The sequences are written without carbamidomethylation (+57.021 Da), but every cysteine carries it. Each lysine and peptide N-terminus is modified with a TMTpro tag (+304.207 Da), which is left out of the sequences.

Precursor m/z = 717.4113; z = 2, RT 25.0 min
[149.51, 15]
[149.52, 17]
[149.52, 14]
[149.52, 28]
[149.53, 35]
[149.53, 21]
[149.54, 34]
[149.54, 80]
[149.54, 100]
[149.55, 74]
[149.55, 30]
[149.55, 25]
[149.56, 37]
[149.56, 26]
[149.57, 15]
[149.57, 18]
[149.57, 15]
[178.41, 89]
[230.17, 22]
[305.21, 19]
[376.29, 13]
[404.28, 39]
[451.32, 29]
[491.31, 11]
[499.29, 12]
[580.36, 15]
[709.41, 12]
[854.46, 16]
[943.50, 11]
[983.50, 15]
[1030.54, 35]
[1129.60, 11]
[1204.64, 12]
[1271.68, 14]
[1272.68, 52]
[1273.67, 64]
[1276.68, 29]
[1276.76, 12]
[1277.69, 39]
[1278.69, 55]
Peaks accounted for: 451.32 (y1+ +K); 580.36 (y2+ +E); 709.41 (y3+ +E); 943.50 (y5+ +SF); 1030.54 (y6+ +S); 404.28 (b1+ +V); 491.31 (b2+ +S); 854.46 (b5+ +SFE); 983.50 (b6+ +E); 376.29 (a1+); 305.21 (tag ion)
Leading candidate: VSSFEEK - secure
PTMs: only the fixed ones
Calculated monoisotopic mass: 1432.8059 Da
Error: +1.5 ppm
Intensity explained: 18%
Bond coverage: 5 of 6
Source protein: Malate dehydrogenase, mitochondrial (MDH2, P40926)
Location: 308-314
Organism: Homo sapiens

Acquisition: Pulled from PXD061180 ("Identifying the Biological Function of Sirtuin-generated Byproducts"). The sample is from Homo sapiens. The sample: strain: HCT116; material: cell lysate; extract: soluble fraction after 48-58 °C heat gradient; multiplexed treatments: water control, O-acetyl-ADP-ribose, ADP-ribose, nicotinamide, NAD, AMP (1 mM each). The proteins were cleaved with trypsin. Instrument: Orbitrap Fusion Lumos; fragmentation: HCD.